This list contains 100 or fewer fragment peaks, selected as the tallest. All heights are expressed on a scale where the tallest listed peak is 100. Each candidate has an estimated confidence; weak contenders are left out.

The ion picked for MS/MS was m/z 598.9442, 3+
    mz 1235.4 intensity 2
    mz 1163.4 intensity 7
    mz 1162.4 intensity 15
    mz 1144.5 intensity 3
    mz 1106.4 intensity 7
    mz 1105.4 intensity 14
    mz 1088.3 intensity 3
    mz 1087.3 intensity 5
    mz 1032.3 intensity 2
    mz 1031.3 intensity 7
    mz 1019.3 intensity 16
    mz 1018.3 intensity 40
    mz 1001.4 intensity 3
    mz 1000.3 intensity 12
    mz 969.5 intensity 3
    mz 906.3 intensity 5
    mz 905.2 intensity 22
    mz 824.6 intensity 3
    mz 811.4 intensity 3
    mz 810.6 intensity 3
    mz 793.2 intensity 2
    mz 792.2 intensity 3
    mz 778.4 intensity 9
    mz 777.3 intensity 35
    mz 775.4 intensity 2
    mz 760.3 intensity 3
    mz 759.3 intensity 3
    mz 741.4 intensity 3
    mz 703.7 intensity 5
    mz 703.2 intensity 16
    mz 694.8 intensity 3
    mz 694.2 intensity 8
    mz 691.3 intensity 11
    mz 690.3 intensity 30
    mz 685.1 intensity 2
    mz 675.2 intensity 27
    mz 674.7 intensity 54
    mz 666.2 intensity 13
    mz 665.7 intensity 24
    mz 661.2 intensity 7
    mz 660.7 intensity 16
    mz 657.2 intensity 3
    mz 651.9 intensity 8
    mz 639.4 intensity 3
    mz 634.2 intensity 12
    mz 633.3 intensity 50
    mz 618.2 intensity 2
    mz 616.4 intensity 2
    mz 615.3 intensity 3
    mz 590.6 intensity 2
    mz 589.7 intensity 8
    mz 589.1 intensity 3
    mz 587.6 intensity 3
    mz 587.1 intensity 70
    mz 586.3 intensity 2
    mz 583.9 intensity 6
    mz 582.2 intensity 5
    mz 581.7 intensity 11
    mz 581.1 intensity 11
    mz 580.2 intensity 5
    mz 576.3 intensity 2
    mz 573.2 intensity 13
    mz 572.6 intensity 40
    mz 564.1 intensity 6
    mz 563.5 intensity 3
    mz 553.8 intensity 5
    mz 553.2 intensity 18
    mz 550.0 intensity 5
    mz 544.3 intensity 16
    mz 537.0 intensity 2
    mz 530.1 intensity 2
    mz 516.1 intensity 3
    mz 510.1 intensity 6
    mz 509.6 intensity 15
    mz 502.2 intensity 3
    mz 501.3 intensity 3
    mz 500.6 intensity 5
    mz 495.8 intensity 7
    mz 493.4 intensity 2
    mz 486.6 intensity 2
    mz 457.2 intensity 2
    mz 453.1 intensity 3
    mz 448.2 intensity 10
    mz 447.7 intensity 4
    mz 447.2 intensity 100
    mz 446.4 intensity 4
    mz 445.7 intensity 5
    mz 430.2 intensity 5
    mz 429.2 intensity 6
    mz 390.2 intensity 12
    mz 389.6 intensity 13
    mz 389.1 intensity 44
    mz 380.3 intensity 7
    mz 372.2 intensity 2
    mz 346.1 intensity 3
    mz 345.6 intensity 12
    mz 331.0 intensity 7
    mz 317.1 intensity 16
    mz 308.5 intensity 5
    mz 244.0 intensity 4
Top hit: SDEEIDESISGWGKSR
How sure: 45%
Alternative assignments: SDEEIDESISWGGKSR (confidence 30%)
The order of two neighbouring residues is in doubt.
Assigned peaks for the first candidate:
447.2 → y4+
674.7 → b12++
633.3 → y5+
389.1 → y7++
1018.3 → b9+
572.6 → b11-H2O++
777.3 → y7+
690.3 → y6+
665.7 → b12-H2O++
905.2 → b8+
553.2 → b10++
544.3 → b10-H2O++
1019.3 → b9+ M+1
703.2 → b13++
317.1 → y5++
509.6 → b9++
1162.4 → b11+
1105.4 → b10+
390.2 → y3+
1000.3 → b9-H2O+
345.6 → y6++ or b6++
634.2 → y5+ M+1
581.7 → b11++
691.3 → y6+ M+1
778.4 → y7+ M+1
694.2 → b13-H2O++
1163.4 → b11+ M+1
429.2 → y4-H2O+
906.3 → b8+ M+1
1001.4 → b9-H2O+ M+1
759.3 → y7-H2O+
615.3 → y5-H2O+
453.1 → b8++
372.2 → y3-H2O+

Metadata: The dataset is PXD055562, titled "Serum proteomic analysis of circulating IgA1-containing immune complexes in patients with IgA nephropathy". Protein digestion was performed with trypsin. The mass spectrometer used for acquisition was LTQ Orbitrap Velos. Expect fragment mass errors of up to 0.5 m/z.